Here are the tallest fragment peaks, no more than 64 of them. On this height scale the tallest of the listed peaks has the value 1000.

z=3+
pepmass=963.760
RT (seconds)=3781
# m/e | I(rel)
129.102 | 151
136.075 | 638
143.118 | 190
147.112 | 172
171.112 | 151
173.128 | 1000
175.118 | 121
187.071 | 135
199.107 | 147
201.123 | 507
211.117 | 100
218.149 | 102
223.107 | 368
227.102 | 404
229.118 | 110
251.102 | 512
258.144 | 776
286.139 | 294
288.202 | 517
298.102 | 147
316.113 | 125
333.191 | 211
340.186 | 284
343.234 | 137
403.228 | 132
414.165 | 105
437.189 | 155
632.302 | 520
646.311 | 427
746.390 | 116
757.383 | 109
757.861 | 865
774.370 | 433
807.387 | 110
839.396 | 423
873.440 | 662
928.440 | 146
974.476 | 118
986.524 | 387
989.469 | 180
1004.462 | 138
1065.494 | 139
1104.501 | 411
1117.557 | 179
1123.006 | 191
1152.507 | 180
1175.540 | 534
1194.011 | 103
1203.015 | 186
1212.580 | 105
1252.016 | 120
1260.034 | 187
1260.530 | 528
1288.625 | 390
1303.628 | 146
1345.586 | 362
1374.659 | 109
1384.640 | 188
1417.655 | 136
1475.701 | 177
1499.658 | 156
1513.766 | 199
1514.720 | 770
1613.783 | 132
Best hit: SLGLDC[Carbamidomethyl]DC[Carbamidomethyl]QDLHTC[Carbamidomethyl]EVIVQGADDLR 90%
Modified residues: carbamidomethylation on C6, carbamidomethylation on C8 and carbamidomethylation on C14
Elemental formula: C116H189N35O45S3
Calculated mass: 2888.2739 Da
Matched intensity: 34%
Bonds covered: 12 of 24
Measured neutral mass: 2888.258 Da
Residues whose order the peaks leave open: S1-L2, D5-H12, C14-V16, G20-D22
Fragment assignments:
173.128 → a2
258.144 → b3
873.440 → y8
1260.530 → y21²⁺ isotope
288.202 → y2
201.123 → b2
774.370 → y7
646.311 → y6
986.524 → y9
1260.034 → y21²⁺
1475.701 → y13
403.228 → y3
175.118 → y1
1374.659 → y12
1194.011 → y20-NH3²⁺
Likely co-fragmented peptide: GEVEPLWIYEHVEEAK, 2+, precursor 964.47. Ions: y1 147.112, b2 187.071, y2 218.149, b3 286.139, y8 1004.462, y10 1303.628, y12 1513.766

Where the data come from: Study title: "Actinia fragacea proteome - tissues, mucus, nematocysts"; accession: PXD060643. Species sampled: Actinia fragacea. Sample conditions: material: nematocysts; extract: SDT buffer protein extract, trypsin digest. Digestion was done with trypsin. MS instrument: Q Exactive HF.